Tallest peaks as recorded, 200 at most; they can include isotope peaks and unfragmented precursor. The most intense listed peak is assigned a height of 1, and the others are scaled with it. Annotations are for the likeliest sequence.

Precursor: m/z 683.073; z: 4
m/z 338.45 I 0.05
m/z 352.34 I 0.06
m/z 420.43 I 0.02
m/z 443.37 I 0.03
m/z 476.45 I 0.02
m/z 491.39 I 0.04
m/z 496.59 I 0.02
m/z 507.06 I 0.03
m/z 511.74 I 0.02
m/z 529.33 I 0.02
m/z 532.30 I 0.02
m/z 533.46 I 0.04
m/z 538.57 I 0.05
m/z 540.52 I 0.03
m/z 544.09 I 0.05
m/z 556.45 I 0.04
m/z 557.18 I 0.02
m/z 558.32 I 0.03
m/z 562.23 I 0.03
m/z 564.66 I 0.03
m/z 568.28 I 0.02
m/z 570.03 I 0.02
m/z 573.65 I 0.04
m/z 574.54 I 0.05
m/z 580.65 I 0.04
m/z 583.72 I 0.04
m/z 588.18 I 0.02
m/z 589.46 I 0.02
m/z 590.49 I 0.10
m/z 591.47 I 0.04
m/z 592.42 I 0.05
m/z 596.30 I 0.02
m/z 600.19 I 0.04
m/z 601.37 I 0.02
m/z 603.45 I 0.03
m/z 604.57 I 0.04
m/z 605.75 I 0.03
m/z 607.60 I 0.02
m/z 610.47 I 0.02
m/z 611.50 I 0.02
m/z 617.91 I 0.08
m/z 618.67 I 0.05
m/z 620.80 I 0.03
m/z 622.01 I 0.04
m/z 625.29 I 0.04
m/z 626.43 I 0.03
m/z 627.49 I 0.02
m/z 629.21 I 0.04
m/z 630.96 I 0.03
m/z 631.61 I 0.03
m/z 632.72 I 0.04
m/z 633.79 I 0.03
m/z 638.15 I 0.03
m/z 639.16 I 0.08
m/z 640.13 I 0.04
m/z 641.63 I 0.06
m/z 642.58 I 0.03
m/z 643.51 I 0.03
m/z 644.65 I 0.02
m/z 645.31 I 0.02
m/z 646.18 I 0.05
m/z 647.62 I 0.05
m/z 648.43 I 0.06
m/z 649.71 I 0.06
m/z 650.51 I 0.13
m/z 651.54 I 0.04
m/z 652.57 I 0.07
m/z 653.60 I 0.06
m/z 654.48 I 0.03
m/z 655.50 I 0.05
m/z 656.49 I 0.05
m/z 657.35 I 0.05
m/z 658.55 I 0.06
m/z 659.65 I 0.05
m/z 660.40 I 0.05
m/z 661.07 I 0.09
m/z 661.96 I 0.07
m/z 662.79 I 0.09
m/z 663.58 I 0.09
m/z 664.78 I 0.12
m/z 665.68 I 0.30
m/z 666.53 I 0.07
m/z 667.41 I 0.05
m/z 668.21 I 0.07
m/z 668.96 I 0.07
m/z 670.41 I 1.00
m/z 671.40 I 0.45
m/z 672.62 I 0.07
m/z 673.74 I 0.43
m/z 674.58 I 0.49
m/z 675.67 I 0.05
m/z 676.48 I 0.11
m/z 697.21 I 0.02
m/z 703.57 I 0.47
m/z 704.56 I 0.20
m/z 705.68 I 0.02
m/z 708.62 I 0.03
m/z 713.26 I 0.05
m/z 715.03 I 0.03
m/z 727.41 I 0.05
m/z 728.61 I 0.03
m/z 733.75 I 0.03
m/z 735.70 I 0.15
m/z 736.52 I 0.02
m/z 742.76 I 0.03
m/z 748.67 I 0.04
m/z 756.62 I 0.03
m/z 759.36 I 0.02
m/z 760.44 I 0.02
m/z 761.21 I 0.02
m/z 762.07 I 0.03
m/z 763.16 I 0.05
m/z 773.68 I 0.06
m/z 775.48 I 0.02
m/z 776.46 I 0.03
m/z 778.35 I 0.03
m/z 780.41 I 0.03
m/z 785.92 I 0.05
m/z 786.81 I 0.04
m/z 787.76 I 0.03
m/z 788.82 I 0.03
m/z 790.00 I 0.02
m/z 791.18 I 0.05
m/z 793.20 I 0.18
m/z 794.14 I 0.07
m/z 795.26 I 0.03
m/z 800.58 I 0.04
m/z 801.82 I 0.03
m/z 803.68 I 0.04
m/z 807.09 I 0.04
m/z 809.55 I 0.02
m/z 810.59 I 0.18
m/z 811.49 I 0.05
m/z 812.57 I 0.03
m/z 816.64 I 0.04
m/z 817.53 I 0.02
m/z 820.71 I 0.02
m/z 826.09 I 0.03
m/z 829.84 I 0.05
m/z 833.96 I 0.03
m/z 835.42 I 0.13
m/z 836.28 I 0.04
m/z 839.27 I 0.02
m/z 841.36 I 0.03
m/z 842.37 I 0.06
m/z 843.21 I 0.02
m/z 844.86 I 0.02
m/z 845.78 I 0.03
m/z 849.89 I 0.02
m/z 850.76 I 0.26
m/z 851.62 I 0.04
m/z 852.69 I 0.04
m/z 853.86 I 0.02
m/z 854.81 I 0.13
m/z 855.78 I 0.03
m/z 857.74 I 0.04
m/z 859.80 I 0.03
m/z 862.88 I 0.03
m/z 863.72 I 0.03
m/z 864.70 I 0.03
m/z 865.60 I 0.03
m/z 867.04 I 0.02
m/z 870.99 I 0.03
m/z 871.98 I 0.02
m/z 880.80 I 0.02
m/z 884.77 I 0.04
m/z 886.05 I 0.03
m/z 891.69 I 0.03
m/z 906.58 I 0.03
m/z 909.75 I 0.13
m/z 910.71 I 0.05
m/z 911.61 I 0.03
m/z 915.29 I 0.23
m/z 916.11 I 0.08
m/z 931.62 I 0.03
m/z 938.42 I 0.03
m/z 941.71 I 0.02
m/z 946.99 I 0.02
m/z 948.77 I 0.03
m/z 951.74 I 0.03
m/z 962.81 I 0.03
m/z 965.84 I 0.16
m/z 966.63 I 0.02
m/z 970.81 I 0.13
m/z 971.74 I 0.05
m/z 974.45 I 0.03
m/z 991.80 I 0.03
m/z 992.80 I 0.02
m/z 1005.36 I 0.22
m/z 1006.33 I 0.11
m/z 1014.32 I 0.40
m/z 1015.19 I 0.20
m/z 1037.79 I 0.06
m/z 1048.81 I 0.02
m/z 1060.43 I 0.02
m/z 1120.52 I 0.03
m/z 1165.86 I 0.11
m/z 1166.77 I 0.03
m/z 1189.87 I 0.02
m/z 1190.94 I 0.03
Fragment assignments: 735.70: y15^2 | 793.20: y16^2 | 850.76: y17^2 | 915.29: y18^2 | 965.84: y19^2 | 1014.32: y20^2 | 676.48: y20^3 | 590.49: b7 | 703.57: b8 | 661.07: y14-H2O^2 | 591.47: b7 13C | 704.56: b8 13C
Peptide candidates:
1. AHGPAVGLPTEDDMGNSEVGHNALGAGR (90%)
Mods: none
Chemical formula: C112H177N37O41S
Calculated monoisotopic mass: 2728.2623 Da
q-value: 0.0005
Order not shown by the fragments: A1-G7, M14-R28

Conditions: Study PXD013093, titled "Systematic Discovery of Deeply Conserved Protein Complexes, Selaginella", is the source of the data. Organism(s): Selaginella moellendorffii. Conditions of this sample: run type: fraction series; material: green tissue; extract: native protein extract, size exclusion chromatography; fraction: SEC fraction 20. Protease for the digest: trypsin. Mass spectrometer: Orbitrap Fusion Lumos. The fragment scans are low resolution (about ±0.5 m/z).